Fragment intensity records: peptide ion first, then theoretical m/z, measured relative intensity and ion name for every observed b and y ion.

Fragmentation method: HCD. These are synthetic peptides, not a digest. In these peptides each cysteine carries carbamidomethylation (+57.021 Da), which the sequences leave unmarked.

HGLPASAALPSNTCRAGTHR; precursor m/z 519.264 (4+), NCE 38
(628.799, 10000) [y11++]
(705.368, 2900) [b8]
(634.331, 2200) [b7]
(175.119, 2100) [y1]
(580.273, 1801) [y10++]
(308.172, 1400) [b3]
(563.294, 900) [b6]
(685.341, 900) [y12++]
(195.088, 800) [b2]
(536.757, 800) [y9++]
(720.860, 700) [y13++]
(419.535, 600) [y11+++]
(476.262, 500) [b5]
(479.735, 200) [y8++]
(541.284, 200) [y5]
(940.481, 200) [y18++]
(181.100, 100) [y5+++]
(282.150, 100) [b6++]
(317.669, 100) [b7++]
(413.226, 100) [y3]

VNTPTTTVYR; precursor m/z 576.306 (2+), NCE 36
(837.446, 10000) [y7]
(214.119, 4800) [b2]
(740.394, 3201) [y6]
(639.346, 2600) [y5]
(938.494, 2000) [y8]
(538.298, 1801) [y4]
(419.227, 1500) [y7++]
(175.119, 1100) [y1]
(315.166, 1000) [b3]
(338.182, 800) [y2]
(437.251, 800) [y3]
(1052.537, 600) [y9]
(469.751, 200) [y8++]

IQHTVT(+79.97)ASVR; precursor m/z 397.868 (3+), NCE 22
(361.219, 10000) [y3]
(432.257, 8398) [y4]
(539.756, 5601) [y9++]
(480.257, 4900) [b4]
(290.166, 4299) [b5++]
(579.325, 3401) [b5]
(242.150, 2800) [b2]
(475.726, 2700) [y8++]
(274.187, 2400) [y2]
(175.119, 2100) [y1]
(240.632, 1899) [b4++]
(613.271, 1400) [y5]

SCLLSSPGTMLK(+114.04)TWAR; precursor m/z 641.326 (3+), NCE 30
(637.837, 10000) [y10++]
(248.070, 4199) [b2]
(681.353, 2400) [y11++]
(361.154, 2000) [b3]
(775.421, 2000) [y5]
(888.505, 1600) [y6]
(533.283, 1400) [y4]
(781.411, 1400) [y13++]
(1274.667, 1400) [y10]
(724.869, 1200) [y12++]
(837.953, 1000) [y14++]
(1019.545, 1000) [y7]
(175.119, 700) [y1]
(1177.615, 700) [y9]
(432.235, 500) [y3]
(246.156, 400) [y2]
(1120.593, 400) [y8]
(444.756, 300) [y6++]
(510.276, 300) [y7++]
(1448.731, 300) [y12]
(474.238, 200) [b4]
(589.311, 200) [y9++]

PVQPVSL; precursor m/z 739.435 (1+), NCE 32
(325.187, 10000) [b3]
(197.128, 5601) [b2]
(415.255, 5298) [y4]
(219.134, 1700) [y2]
(521.308, 1200) [b5]
(422.240, 1100) [b4]
(543.314, 800) [y5]
(608.340, 500) [b6]
(318.202, 400) [y3]

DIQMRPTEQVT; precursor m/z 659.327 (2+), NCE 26
(550.264, 10000) [b9++]
(1099.520, 8301) [b9]
(599.798, 4800) [b10++]
(644.318, 3501) [b5]
(219.134, 2800) [y2]
(971.461, 2800) [b8]
(357.177, 2400) [b3]
(229.118, 1899) [b2]
(961.477, 1400) [y8]
(120.066, 1300) [y1]
(674.336, 1200) [y6]
(486.234, 1100) [b8++]
(1089.536, 1100) [y9]
(830.437, 900) [y7]
(842.419, 900) [b7]
(1198.589, 700) [b10]
(577.283, 500) [y5]
(347.193, 400) [y3]
(545.271, 400) [y9++]
(488.217, 300) [b4]
(476.235, 100) [y4]

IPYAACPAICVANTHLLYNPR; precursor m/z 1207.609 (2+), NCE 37
(1738.906, 10000) [y15]
(1457.732, 7778) [y12]
(211.144, 5742) [b2]
(1198.633, 5186) [y10]
(445.245, 5000) [b4]
(272.172, 4629) [y2]
(374.207, 4075) [b3]
(516.282, 4075) [b5]
(662.362, 3889) [y5]
(912.505, 3333) [y7]
(549.278, 3147) [y4]
(1297.701, 3147) [y11]
(386.215, 2778) [y3]
(775.446, 2407) [y6]
(1570.816, 2407) [y13]
(1127.596, 2222) [y9]
(1013.553, 2037) [y8]
(1898.936, 1852) [y16]
(175.119, 1666) [y1]
(676.312, 1482) [b6]
(844.402, 1482) [b8]
(1641.853, 1482) [y14]
(1969.974, 926) [y17]
(729.370, 741) [y12++]

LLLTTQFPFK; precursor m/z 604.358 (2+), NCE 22
(227.175, 10000) [b2]
(981.540, 8901) [y8]
(868.456, 5601) [y7]
(491.274, 2800) [y8++]
(767.409, 2400) [y6]
(340.259, 2100) [b3]
(391.234, 1500) [y3]
(538.302, 1100) [y4]
(441.307, 900) [b4]
(666.361, 800) [y5]
(547.816, 600) [y9++]
(1094.625, 500) [y9]
(147.113, 300) [y1]
(670.413, 300) [b6]
(817.482, 300) [b7]
(294.181, 200) [y2]
(542.355, 100) [b5]

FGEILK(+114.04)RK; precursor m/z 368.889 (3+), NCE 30
(479.296, 10000) [y7++]
(658.436, 4700) [y4]
(386.264, 3601) [y5++]
(450.785, 3401) [y6++]
(545.352, 2600) [y3]
(329.722, 1899) [y4++]
(771.520, 1801) [y5]
(560.308, 1500) [b5]
(802.446, 1000) [b6]
(303.214, 800) [y2]
(205.097, 700) [b2]
(147.113, 500) [y1]
(401.727, 300) [b6++]

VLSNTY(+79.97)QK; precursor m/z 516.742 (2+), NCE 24
(820.324, 10000) [y6]
(213.160, 3501) [b2]
(733.292, 1200) [y5]
(933.408, 1100) [y7]
(467.208, 1000) [y7++]
(619.249, 600) [y4]
(518.201, 500) [y3]
(300.192, 300) [b3]
(147.113, 200) [y1]
(410.665, 200) [y6++]

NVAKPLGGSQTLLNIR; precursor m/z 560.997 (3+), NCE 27
(734.436, 10000) [y14++]
(515.330, 9102) [y4]
(729.462, 7700) [y6]
(628.414, 5200) [y5]
(634.870, 5098) [y12++]
(214.119, 4900) [b2]
(402.246, 3101) [y3]
(527.288, 1899) [b11++]
(285.156, 1100) [b3]
(698.917, 1000) [y13++]
(824.462, 1000) [b9]
(857.520, 900) [y7]
(737.430, 700) [b8]
(952.521, 700) [b10]
(314.711, 600) [y5++]
(1268.732, 600) [y12]
(175.119, 500) [y1]
(288.203, 500) [y2]
(365.235, 500) [y6++]
(476.764, 500) [b10++]
(1053.569, 500) [b11]
(1058.595, 500) [y10]
(623.388, 400) [b6]
(783.970, 400) [y15++]
(412.735, 300) [b9++]
(429.264, 300) [y7++]
(369.219, 200) [b8++]
(413.251, 200) [b4]
(680.409, 200) [b7]
(583.830, 100) [b12++]
(640.372, 100) [b13++]
(944.552, 100) [y8]
(1001.574, 100) [y9]
(1171.679, 100) [y11]